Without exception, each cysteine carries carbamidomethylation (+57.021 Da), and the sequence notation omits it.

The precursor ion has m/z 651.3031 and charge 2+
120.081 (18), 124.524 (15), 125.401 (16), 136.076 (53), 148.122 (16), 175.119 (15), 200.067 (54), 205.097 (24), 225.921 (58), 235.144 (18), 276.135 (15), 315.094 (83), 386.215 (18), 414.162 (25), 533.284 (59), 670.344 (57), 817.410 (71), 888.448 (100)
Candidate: [Formyl]-GNDVAFHFNPR
Match probability: 85%
PTMs: formylation on the N-terminus
Monoisotopic mass: 1300.5949 Da
Mass error: -2.5 ppm
Explained intensity: 70%
Backbone bonds with an ion: 8 of 10
Protein: Galectin-3 (Lgals3, P16110)
Location: 166-176
Precursor neutral mass: 1300.592 Da
Order not shown by the fragments: G1-N2, N9-P10
Fragment assignments:
888.448 y7
315.094 b3
817.410 y6
533.284 y4
670.344 y5
200.067 b2
414.162 b4
386.215 y3
120.081 imm F
175.119 y1

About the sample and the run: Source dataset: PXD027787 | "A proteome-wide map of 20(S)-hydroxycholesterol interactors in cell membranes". The sample was sourced from Mus musculus. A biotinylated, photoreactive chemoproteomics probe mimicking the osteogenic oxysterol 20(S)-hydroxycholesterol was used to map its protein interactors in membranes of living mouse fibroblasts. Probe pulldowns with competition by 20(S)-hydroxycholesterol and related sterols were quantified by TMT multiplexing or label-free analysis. Recorded for this sample: strain: NIH3T3; material: cell lysate; extract: biotinylated 20(S)-hydroxycholesterol probe pulldown. Cleaved with trypsin. The experiment used HCD for fragmentation.